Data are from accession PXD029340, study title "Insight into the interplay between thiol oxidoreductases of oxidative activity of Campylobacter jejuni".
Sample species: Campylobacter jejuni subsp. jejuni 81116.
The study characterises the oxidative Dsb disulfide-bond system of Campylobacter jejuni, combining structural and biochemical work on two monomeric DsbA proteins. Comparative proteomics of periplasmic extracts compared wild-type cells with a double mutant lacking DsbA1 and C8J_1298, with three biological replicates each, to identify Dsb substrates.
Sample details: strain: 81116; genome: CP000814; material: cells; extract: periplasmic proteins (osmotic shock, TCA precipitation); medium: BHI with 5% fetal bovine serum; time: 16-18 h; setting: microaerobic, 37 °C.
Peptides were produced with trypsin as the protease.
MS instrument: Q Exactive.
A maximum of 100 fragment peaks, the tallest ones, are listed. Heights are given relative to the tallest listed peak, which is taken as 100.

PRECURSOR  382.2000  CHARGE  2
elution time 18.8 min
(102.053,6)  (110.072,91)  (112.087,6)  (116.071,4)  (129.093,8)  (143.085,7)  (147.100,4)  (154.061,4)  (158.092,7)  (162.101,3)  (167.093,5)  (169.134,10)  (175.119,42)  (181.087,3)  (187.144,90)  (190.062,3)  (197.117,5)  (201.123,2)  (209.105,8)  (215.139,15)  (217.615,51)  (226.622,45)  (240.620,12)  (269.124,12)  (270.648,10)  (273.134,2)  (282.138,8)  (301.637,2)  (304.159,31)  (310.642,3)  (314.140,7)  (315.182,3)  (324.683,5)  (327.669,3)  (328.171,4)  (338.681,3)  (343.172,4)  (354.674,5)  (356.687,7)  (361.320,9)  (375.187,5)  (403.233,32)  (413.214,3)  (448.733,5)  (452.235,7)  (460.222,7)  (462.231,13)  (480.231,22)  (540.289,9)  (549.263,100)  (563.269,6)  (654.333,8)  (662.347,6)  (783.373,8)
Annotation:
- y1 +R, 175.119
- y2 +E, 304.159
- y4 +SA, 462.231
- y5 +S, 549.263
- y6 +L, 662.347
- b2 +TL, 215.139
- y1-17, 158.092
- a2, 187.144
- imm. R-17, 112.087
Assignment: TLSSAER
Match probability: 0.80
Could also be: TISSAER 0.20
The I/L forms fit the peaks equally well.
Measured neutral mass: 762.385 Da